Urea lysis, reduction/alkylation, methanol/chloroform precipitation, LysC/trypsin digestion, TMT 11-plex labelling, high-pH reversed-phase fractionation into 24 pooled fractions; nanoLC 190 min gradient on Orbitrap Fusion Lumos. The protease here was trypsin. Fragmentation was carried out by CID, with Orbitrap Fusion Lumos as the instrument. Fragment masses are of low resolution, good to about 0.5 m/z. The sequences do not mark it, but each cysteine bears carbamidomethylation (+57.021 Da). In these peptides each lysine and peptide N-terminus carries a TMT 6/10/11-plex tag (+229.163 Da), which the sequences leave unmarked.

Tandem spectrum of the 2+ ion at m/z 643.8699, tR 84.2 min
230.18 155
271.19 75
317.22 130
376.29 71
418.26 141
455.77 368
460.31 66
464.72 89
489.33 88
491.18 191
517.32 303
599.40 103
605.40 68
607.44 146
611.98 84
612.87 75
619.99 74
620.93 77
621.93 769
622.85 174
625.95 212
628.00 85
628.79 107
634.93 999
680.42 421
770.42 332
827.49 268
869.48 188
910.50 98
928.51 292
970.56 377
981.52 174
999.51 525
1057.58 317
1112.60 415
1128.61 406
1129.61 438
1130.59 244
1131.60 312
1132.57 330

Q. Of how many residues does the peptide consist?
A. Number of residues: 9.

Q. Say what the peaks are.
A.
* 460.31 = y4
* 607.44 = y5 +F
* 770.42 = y6 +Y
* 869.48 = y7 +V
* 970.56 = y8 +T
* 317.22 = b1 +S
* 418.26 = b2 +T
* 517.32 = b3 +V
* 680.42 = b4 +Y
* 827.49 = b5 +F
* 928.51 = b6 +T
* 999.51 = b7 +A
* 1112.60 = b8 +L
* 271.19 = y2-NH3
* 910.50 = b6-H2O
* 981.52 = b7-H2O
* 489.33 = a3
* 634.93 = parent-H2O 2+

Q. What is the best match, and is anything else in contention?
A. STVYFTALR
Chance of being right: 0.99

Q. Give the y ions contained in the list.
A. y4, y5, y6, y7 and y8.

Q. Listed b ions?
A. b1, b2, b3, b4, b5, b6, b7 and b8.

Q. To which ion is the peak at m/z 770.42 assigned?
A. m/z 770.42 is y6: the last 6 residues (YFTALR), charge 1+.

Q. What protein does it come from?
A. Centrosomal protein of 295 kDa (CEP295, Q9C0D2), residues 2123 to 2131.